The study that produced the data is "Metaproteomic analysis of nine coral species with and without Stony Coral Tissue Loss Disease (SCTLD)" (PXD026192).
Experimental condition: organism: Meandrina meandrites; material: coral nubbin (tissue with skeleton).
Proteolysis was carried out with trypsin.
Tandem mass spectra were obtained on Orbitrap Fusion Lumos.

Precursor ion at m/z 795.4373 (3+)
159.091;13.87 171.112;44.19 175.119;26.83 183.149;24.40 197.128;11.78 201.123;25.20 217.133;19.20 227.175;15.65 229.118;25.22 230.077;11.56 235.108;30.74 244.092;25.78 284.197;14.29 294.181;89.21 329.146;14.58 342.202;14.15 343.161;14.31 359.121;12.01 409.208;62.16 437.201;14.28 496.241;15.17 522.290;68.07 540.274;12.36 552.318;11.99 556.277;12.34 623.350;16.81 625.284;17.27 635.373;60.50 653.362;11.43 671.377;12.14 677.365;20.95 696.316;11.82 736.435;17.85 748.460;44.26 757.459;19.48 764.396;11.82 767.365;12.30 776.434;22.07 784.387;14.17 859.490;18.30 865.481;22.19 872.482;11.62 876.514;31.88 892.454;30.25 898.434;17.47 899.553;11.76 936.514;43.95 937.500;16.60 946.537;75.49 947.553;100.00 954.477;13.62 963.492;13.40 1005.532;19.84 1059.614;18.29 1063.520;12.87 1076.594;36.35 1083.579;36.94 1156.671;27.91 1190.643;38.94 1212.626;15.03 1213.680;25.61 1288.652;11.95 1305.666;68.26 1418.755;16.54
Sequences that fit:
1. ISIGSNVLVC[+57.0215]GAGPIGLVNLMTAK (90%)
Modifications: carbamidomethylation on C10
Chemical formula: C104H182N28O31S2
Cleavage: one end was not made by the enzyme
What each peak is:
b2	201.123
b7-H2O	653.362
b7	671.377
y6	677.365
y7	776.434
y8-NH3	872.482
y9	946.537
y10	1059.614
y22-H2O++	1083.579
y11	1156.671
y12	1213.680